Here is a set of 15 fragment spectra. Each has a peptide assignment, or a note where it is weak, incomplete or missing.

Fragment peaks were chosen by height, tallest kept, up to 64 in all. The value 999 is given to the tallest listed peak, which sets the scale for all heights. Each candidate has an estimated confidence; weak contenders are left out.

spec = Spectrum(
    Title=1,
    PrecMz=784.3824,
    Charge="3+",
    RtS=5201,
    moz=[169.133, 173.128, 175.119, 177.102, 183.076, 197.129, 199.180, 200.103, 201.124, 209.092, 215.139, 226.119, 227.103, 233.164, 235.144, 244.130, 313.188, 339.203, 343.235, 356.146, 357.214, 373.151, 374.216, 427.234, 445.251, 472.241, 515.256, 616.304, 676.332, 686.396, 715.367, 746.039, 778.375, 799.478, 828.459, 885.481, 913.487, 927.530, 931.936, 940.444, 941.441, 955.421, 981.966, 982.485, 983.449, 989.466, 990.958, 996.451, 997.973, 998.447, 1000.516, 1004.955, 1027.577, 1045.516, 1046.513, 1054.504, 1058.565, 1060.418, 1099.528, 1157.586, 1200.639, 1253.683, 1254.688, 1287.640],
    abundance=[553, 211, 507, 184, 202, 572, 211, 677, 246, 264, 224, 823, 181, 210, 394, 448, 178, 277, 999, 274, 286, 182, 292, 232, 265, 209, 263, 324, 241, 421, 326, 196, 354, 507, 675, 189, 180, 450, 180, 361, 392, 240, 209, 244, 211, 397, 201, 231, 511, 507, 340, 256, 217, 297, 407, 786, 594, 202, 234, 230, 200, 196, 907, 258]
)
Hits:
* DKLDGNELDLSLSDLNEVPVK with a calcium ion in place of two protons (+37.947 Da); the site is not settled (tentative, 40%)
Matched peaks: b2-H2O at 226.119, b2-NH3 at 227.103, b2 at 244.130, b3-H2O at 339.203, y3 at 343.235, b3 at 357.214, b4 at 472.241, y20+++ at 746.039, p-H2O+++ at 778.375, y8 at 913.487, y17-NH3++ at 931.936, y17++ at 940.444, b17++ at 955.421, y18-NH3++ at 989.466, b18-NH3++ at 996.451, y18++ at 997.973, y9 at 1000.516, b18++ at 1004.955, y19-H2O++ at 1045.516, y19++ at 1054.504, y11 at 1200.639

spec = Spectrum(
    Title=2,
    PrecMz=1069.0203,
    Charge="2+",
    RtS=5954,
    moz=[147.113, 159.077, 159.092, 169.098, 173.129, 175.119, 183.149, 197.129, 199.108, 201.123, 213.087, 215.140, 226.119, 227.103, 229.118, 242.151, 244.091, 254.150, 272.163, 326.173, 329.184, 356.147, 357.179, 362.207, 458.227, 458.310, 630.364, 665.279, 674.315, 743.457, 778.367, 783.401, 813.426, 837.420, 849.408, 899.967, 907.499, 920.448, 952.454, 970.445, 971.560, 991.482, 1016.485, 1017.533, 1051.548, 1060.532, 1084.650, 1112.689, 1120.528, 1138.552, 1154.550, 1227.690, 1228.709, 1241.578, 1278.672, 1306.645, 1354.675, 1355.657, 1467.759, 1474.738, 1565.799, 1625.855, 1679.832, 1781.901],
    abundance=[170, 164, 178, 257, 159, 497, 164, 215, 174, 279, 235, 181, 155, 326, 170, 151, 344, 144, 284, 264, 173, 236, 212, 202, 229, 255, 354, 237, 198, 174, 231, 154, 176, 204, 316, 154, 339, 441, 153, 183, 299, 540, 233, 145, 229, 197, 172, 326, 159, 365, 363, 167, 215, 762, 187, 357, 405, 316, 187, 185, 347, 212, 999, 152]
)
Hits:
* DAGLTPDLLSYAAALQC(pam)MGR (fair, 70%)
Matched peaks: a2 at 159.077, y1 at 175.119, internal-AGL at 242.151, b3 at 244.091, internal-GLT-H2O at 254.150, internal-GLT at 272.163, internal-PDL at 326.173, a4 at 329.184, b4 at 357.179, b5 at 458.227, y5 at 665.279, y6 at 778.367, b8 at 783.401, y7 at 849.408, y8 at 920.448, y9 at 991.482, p-NH3++ at 1060.532, y10 at 1154.550, y11 at 1241.578, y12 at 1354.675, y13 at 1467.759, y15 at 1679.832

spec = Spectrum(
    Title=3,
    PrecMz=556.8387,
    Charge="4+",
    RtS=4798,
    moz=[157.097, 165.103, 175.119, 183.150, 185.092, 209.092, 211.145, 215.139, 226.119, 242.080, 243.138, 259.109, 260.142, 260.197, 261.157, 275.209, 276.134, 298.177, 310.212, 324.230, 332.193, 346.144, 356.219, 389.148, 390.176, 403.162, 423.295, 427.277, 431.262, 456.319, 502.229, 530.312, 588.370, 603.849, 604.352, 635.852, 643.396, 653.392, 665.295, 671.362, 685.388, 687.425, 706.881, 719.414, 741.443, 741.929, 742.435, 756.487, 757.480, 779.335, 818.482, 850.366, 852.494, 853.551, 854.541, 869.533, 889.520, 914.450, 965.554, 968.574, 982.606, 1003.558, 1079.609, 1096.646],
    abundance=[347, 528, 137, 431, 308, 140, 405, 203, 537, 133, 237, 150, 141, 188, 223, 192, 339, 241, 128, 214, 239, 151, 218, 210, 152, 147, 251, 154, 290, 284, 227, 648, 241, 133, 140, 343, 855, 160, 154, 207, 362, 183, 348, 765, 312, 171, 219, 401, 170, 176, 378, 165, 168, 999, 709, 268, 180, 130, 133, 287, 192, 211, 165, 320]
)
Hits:
* FQNIRPLFINKPLIVVANK (fair, 80%)
Matched peaks: b2-NH3 at 259.109, y2 at 261.157, b2 at 276.134, y3 at 332.193, b3 at 390.176, y8++ at 427.277, y4 at 431.262, y7 at 756.487, y8 at 853.551, b17++ at 982.606

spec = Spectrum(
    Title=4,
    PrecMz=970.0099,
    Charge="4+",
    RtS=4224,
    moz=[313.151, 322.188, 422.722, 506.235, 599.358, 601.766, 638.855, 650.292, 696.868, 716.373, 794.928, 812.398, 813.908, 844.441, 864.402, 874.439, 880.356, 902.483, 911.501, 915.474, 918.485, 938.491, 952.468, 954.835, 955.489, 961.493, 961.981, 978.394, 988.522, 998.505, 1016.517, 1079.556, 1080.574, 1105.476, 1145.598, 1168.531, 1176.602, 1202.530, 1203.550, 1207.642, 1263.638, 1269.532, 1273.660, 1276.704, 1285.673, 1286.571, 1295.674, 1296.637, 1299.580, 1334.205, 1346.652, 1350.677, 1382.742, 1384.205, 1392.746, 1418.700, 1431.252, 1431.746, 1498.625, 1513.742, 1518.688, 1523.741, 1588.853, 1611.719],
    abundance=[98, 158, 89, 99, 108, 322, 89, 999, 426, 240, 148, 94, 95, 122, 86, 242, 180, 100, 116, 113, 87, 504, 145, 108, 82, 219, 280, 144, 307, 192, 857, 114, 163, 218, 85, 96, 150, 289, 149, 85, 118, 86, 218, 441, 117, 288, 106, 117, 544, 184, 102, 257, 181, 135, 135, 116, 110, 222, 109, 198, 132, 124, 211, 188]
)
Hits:
* RYE(cam)PIQATPPPPPLPSQYAQPSQPVTSASLHIHSK (speculative, 25%)
* (cam)-RYEPIQATPPPPPLPSQYAQPSQPVTSASLHIHSK (speculative, 15%)
The fragments leave the site open.
Matched peaks (best match): internal-PSQ at 313.151, b6++ at 422.722, b3 at 506.235, internal-PPPPPL at 599.358, y12++ at 638.855, b5 at 716.373, y15++ at 794.928, b6 at 844.441, b7 at 915.474, b17-NH3++ at 955.489, a8 at 988.522, b8-H2O at 998.505, b8 at 1016.517, y10 at 1080.574, y12 at 1276.704, y24++ at 1285.673, y25++ at 1334.205, y26++ at 1382.742, y27++ at 1431.252, y27++ isotope at 1431.746, y15 at 1588.853

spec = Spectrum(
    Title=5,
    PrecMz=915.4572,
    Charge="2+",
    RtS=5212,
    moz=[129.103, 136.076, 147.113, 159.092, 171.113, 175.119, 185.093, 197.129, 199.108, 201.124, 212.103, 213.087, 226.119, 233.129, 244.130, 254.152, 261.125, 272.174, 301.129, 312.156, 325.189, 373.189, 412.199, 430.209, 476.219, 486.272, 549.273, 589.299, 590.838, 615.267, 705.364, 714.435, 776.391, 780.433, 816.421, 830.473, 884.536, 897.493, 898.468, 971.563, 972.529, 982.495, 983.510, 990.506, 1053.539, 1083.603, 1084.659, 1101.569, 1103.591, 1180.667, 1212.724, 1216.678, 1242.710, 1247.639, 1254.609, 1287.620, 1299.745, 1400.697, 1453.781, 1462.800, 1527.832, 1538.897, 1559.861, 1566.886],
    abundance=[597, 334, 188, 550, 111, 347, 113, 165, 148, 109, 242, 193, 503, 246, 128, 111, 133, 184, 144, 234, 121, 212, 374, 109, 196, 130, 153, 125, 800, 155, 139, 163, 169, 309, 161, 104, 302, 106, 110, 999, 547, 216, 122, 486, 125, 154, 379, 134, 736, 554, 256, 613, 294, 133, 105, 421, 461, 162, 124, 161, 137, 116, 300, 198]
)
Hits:
* (cam)-VSWLGEEPVAGVWSEK (fair, 70%)
Matched peaks: a1 at 129.103, y1 at 147.113, imm(W) at 159.092, b2-H2O at 226.119, b2 at 244.130, internal-PVAG at 325.189, internal-VWS at 373.189, b3-H2O at 412.199, b3 at 430.209, y4 at 549.273, y6 at 705.364, y7 at 776.391, y9 at 972.529, y10 at 1101.569, y12 at 1287.620, y13 at 1400.697

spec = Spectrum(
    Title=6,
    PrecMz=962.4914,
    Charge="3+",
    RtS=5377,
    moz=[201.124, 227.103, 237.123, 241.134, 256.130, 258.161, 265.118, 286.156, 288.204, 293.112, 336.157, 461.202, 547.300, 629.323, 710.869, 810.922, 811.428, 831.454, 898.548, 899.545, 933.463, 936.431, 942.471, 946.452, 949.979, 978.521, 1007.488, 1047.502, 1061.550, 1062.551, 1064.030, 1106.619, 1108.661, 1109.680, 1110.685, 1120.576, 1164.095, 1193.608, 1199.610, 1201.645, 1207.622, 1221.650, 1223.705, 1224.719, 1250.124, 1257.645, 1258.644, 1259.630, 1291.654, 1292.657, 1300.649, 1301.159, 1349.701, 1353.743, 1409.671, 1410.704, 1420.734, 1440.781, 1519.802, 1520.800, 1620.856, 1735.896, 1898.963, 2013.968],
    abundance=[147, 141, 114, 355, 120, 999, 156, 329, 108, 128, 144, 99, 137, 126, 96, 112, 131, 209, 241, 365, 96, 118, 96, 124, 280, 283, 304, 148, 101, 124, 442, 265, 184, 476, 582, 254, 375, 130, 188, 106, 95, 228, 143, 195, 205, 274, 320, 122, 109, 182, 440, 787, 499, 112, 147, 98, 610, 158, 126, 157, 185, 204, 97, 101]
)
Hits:
* WVTTASLLDYDTVAGADKFGNIC(cam)VVR(me) (good, 85%)
Share of listed intensity explained: 60%; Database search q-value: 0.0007; Protein match: Splicing factor 3B subunit 3 (SF3B3, Q15393)
Matched peaks: internal-VT at 201.124, a2 at 258.161, b2 at 286.156, y2 at 288.204, y4 at 547.300, y13++ at 710.869, y15++ at 810.922, y15++ isotope at 811.428, y7 at 831.454, y17++ at 949.979, y8 at 978.521, y18++ at 1007.488, b20-H2O++ at 1047.502, y19++ at 1064.030, y9 at 1106.619, y20++ at 1120.576, y21++ at 1164.095, y22++ at 1199.610, y10 at 1221.650, y23++ at 1250.124, y24-H2O++ at 1291.654, y11 at 1292.657, y24++ at 1300.649, y24++ isotope at 1301.159, y12 at 1349.701, y13 at 1420.734, y14 at 1519.802, y14 isotope at 1520.800, y15 at 1620.856, y16 at 1735.896, y17 at 1898.963, y18 at 2013.968

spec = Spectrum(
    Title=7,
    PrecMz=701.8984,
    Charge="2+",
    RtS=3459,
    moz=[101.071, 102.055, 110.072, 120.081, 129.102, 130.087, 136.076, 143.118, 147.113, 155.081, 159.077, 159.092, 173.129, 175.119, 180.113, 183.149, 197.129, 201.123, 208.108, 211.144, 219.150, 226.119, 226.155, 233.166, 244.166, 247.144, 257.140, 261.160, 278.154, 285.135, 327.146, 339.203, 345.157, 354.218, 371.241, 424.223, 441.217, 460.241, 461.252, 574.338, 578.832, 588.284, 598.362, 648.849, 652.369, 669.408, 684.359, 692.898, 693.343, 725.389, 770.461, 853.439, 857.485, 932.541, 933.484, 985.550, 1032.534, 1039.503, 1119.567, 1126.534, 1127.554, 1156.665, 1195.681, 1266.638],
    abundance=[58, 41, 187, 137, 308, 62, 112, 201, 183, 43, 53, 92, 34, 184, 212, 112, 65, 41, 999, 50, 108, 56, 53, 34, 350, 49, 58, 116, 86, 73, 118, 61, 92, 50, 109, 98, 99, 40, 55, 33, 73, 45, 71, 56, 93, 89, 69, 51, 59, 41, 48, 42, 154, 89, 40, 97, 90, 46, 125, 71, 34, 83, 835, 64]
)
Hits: no reliable match

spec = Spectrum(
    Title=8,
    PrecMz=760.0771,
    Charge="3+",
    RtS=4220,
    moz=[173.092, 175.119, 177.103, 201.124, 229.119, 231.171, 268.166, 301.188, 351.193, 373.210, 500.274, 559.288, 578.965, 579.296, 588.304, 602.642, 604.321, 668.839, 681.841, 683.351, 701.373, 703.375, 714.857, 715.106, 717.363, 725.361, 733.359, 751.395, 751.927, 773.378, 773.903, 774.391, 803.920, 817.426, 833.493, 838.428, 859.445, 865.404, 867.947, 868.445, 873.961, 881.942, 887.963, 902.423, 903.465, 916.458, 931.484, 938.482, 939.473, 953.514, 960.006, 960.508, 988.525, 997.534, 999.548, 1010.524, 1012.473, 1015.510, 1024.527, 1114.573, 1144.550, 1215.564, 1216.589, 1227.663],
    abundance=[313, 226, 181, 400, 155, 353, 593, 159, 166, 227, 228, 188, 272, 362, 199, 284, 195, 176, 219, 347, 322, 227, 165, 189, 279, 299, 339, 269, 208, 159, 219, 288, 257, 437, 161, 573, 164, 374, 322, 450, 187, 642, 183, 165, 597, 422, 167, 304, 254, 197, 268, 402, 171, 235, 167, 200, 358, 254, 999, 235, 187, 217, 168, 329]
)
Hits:
* ATISPLHLAAYHGHHQALEVL (good, 90%)
Share of listed intensity explained: 29%; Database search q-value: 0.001; Protein match: Serine/threonine-protein phosphatase 6 regulatory ankyrin repeat subunit A (ANKRD28, O15084)
Matched peaks: b2 at 173.092, y2 at 231.171, b3-H2O at 268.166, b4 at 373.210, y13-NH3++ at 714.857, b15++ at 803.920, b8 at 833.493, b16++ at 867.947, b16++ isotope at 868.445, b17++ at 903.465, y17++ at 953.514, b18++ at 960.006, b18++ isotope at 960.508, b19++ at 1024.527

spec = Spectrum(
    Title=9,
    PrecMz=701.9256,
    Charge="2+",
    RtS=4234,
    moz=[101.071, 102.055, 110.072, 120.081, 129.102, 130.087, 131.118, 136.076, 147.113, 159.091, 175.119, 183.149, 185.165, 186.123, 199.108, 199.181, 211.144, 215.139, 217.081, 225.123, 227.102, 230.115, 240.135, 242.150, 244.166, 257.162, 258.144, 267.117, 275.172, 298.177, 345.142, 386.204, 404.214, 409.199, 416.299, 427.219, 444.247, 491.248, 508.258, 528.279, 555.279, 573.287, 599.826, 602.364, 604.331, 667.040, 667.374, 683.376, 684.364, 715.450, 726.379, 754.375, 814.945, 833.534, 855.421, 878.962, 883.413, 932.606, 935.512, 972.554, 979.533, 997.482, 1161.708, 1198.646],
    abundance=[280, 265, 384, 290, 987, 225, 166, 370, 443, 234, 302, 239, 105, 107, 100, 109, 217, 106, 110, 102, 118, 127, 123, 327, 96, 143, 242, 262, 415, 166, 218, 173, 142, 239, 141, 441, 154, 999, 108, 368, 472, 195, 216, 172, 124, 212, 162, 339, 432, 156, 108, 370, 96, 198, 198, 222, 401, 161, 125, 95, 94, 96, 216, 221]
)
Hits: not identified

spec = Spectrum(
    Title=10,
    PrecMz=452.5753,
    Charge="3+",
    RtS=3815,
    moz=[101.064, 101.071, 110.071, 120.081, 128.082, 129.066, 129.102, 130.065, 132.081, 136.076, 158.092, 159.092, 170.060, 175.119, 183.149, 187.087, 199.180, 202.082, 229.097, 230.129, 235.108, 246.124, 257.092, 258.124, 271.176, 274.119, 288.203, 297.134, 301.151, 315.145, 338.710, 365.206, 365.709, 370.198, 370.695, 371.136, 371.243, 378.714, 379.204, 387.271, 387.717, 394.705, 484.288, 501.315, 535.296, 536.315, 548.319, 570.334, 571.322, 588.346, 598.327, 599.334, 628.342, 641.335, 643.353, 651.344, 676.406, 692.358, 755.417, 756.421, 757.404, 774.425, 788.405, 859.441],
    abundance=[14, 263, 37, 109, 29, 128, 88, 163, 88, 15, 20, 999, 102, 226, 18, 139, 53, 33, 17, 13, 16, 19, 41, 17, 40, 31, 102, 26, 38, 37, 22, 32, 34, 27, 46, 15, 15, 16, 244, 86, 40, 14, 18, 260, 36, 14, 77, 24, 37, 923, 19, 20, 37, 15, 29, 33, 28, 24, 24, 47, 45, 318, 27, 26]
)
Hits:
* NTAPLAHDLTFR (good, 85%)
Share of listed intensity explained: 10%; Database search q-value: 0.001; Protein match: Serine/threonine-protein kinase MRCK beta (CDC42BPB, Q9Y5S2)
Matched peaks: imm(H) at 110.071, imm(F) at 120.081, y1-NH3 at 158.092, y1 at 175.119, y6++ at 394.705, y9++ at 535.296, y4 at 536.315, y5 at 651.344, y6 at 788.405, y7 at 859.441

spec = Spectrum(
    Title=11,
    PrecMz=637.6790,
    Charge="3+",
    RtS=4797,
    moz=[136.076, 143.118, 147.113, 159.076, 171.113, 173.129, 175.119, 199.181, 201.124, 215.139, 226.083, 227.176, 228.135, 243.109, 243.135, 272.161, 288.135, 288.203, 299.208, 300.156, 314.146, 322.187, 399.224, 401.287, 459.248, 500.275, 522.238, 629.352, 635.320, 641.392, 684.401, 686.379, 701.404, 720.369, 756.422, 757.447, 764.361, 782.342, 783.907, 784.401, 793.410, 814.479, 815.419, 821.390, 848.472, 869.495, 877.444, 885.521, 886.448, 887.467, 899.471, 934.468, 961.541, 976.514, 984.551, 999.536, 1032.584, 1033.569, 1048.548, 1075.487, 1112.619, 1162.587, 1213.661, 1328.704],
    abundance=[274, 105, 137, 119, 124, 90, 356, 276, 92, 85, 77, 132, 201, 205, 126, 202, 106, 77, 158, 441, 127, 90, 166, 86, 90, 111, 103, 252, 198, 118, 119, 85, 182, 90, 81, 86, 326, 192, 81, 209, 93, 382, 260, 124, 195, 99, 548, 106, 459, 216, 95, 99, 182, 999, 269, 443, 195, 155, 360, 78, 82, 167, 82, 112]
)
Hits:
* IGGVQQDTILAE(cam)GLHFR (tentative, 55%)
* IGGVQQDTILAEGLH(cam)FR (speculative, 15%)
The fragments leave the site open.
Matched peaks (best match): a2 at 143.118, b2 at 171.113, y1 at 175.119, b3 at 228.135, y2 at 322.187, y3 at 459.248, y8++ at 500.275, y5 at 629.352, y12-NH3++ at 720.369, y13-H2O++ at 783.907, y13-NH3++ at 784.401, y6 at 815.419, y7 at 886.448, y16++ at 899.471, y8 at 999.536, y9 at 1112.619, y10 at 1213.661, y11 at 1328.704

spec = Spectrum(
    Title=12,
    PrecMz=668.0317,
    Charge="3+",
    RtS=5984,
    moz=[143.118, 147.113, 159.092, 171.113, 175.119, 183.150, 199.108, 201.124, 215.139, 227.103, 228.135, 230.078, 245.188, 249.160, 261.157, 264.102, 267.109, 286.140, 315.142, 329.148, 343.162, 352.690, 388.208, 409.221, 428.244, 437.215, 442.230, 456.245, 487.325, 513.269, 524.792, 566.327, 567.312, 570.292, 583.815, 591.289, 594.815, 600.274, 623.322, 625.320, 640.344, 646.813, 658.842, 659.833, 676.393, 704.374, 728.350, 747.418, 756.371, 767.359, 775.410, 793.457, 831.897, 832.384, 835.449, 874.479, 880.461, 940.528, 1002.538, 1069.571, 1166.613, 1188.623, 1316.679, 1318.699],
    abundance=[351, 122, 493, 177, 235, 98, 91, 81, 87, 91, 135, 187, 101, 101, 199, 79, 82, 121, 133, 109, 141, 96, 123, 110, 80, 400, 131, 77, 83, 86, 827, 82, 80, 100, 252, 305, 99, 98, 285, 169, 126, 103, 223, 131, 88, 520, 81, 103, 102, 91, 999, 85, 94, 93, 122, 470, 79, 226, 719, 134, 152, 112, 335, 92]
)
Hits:
* HEGLPGLAVQWGAIGDVGIL (firm, 99%)
Share of listed intensity explained: 55%; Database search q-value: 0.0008; Protein match: Fatty acid synthase (FASN, P49327)
Matched peaks: internal-GL-CO at 143.118, imm(W) at 159.092, internal-GL at 171.113, internal-VQ at 228.135, y2 at 245.188, b2 at 267.109, internal-IGD at 286.140, internal-GDVG at 329.148, b7++ at 352.690, b8++ at 388.208, a4 at 409.221, b4 at 437.215, internal-PGLAVQ at 566.327, b6 at 591.289, b11++ at 594.815, b12++ at 623.322, b13++ at 658.842, b7 at 704.374, a8 at 747.418, b8 at 775.410, b9 at 874.479, b10 at 1002.538, b11 at 1188.623, b13 at 1316.679

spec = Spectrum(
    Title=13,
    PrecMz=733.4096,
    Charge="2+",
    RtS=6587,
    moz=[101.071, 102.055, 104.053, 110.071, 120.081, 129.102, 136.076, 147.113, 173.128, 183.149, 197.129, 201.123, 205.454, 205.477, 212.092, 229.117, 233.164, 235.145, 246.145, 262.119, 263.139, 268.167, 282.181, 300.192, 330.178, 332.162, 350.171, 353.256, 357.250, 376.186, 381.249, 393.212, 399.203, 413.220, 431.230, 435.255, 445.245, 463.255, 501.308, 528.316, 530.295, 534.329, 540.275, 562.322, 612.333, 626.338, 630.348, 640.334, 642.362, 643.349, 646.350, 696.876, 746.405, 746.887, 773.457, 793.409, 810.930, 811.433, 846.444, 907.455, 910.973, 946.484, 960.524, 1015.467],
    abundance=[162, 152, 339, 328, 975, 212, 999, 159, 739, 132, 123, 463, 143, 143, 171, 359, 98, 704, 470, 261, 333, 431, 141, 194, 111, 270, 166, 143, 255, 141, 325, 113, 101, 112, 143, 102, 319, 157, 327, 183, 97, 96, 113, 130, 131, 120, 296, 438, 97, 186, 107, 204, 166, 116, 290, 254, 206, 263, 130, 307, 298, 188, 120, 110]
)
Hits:
* YVSLVMPVALFNL (firm, 99%)
Share of listed intensity explained: 48%; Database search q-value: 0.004; Protein match: Sushi repeat-containing protein SRPX (SRPX, P78539)
Matched peaks: imm(M) at 104.053, imm(F) at 120.081, imm(Y) at 136.076, y2-NH3 at 229.117, a2 at 235.145, y2 at 246.145, b2 at 263.139, internal-PVA at 268.167, internal-VSL-H2O at 282.181, internal-VSL at 300.192, b3-H2O at 332.162, b3 at 350.171, y3-NH3 at 376.186, internal-PVAL at 381.249, y3 at 393.212, internal-MPVA at 399.203, internal-SLVM at 431.230, b4-H2O at 445.245, b4 at 463.255, internal-PVALF at 528.316, a5 at 534.329, b5 at 562.322, internal-PVALFN at 642.362, y7 at 773.457, b9 at 960.524

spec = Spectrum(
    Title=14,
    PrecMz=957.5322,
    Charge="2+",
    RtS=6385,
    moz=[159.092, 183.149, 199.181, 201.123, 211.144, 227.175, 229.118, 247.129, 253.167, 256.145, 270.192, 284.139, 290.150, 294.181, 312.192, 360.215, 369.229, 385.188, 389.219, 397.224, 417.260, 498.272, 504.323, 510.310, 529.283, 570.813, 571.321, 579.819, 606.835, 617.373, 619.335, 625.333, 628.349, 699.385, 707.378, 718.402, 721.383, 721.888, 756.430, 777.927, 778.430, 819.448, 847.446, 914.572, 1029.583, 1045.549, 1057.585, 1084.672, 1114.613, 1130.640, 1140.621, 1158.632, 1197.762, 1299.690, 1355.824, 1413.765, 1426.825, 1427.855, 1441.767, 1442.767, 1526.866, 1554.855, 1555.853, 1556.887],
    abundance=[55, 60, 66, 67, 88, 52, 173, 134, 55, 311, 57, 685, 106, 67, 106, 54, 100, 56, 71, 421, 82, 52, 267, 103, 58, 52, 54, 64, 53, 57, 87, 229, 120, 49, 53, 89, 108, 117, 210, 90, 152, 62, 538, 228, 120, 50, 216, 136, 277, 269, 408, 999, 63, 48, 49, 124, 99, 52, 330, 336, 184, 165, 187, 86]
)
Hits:
* IRFPGFEPLTPWILDL (firm, 99%)
Share of listed intensity explained: 78%; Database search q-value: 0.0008; Protein match: Interleukin enhancer-binding factor 2 (ILF2, Q12905)
Matched peaks: imm(W) at 159.092, internal-PL-CO at 183.149, internal-IL-CO at 199.181, internal-PL at 211.144, internal-IL at 227.175, y2-H2O at 229.118, y2 at 247.129, b2-NH3 at 253.167, internal-PW-CO at 256.145, b2 at 270.192, internal-PW at 284.139, internal-PLT-H2O at 294.181, internal-PLT at 312.192, y3 at 360.215, internal-TPW at 385.188, internal-PWI at 397.224, b3 at 417.260, internal-LTPW at 498.272, internal-PWIL at 510.310, b10-H2O++ at 570.813, b10++ at 579.819, b11-H2O++ at 619.335, internal-PWILD at 625.333, b11++ at 628.349, b6 at 718.402, b12++ at 721.383, b12++ isotope at 721.888, y6 at 756.430, b13++ at 777.927, b13++ isotope at 778.430, a7 at 819.448, b7 at 847.446, a9 at 1029.583, b9 at 1057.585, a10 at 1130.640, b10-H2O at 1140.621, b10 at 1158.632, a12 at 1413.765, b12 at 1441.767, b12 isotope at 1442.767, b13 at 1554.855, b13 isotope at 1555.853

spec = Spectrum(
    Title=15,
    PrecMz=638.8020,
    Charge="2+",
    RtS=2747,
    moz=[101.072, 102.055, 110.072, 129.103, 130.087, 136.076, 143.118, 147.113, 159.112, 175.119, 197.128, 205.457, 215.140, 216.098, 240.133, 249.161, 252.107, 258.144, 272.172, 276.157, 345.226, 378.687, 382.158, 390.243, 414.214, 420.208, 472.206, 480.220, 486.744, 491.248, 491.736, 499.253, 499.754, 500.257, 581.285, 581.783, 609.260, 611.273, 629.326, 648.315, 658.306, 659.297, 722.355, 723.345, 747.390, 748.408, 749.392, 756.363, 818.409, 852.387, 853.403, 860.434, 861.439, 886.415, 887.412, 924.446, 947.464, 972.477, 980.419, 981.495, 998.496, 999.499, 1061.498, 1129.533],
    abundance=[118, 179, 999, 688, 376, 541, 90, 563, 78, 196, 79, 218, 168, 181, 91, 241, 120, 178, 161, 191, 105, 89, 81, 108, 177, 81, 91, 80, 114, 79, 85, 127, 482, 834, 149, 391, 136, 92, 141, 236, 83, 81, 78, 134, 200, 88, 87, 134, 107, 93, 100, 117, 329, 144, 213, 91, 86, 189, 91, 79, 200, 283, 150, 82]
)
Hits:
* SQNEAVC(cam)E(me)GLR (tentative, 40%)
Matched peaks: imm(Q) at 101.072, imm(E) at 102.055, y1 at 175.119, b2 at 216.098, y3 at 345.226, b6-H2O at 611.273, y5 at 648.315, y6 at 747.390, y7 at 818.409, y8 at 947.464, y9 at 1061.498

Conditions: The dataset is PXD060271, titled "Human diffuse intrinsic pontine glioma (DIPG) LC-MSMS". Sample: Homo sapiens. Experimental condition: material: cells; extract: anti-Flag immunoprecipitation. For digestion, trypsin was used. Data were collected with HCD fragmentation on Q Exactive HF.